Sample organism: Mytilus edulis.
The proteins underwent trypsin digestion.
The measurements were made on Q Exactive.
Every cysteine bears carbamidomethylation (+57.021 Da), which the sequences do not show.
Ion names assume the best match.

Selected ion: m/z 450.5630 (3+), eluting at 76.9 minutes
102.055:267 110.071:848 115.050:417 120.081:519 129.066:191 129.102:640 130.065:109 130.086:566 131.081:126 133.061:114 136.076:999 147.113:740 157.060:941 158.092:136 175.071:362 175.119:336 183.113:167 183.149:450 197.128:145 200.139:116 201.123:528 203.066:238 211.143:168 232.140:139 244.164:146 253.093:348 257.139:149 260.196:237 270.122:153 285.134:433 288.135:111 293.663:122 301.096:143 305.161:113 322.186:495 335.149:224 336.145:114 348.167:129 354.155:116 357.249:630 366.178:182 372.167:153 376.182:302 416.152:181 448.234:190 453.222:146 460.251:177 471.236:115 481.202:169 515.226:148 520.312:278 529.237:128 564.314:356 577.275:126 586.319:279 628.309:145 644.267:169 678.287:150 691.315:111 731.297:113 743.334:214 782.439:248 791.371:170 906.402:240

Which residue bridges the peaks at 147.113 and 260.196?
Gap 113.083: leucine or isoleucine (L/I), residue mass 113.084.

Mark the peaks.
y1 +K: 147.113
y2 +L: 260.196
y3 +P: 357.249
y4 +Y: 520.312
y6 +YV: 782.439
y7++ +H: 460.251
b2 +SD: 203.066
b6: 731.297
y1-H2O: 129.102
y1-NH3: 130.086
a2: 175.071
int(IDH): 366.178
int(DIDH): 481.202
int(DHYV): 515.226
int(IDHY): 529.237
Imm-H: 110.071
Imm-Y: 136.076

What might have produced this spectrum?
SDIDHYVYPLK
How sure: 0.99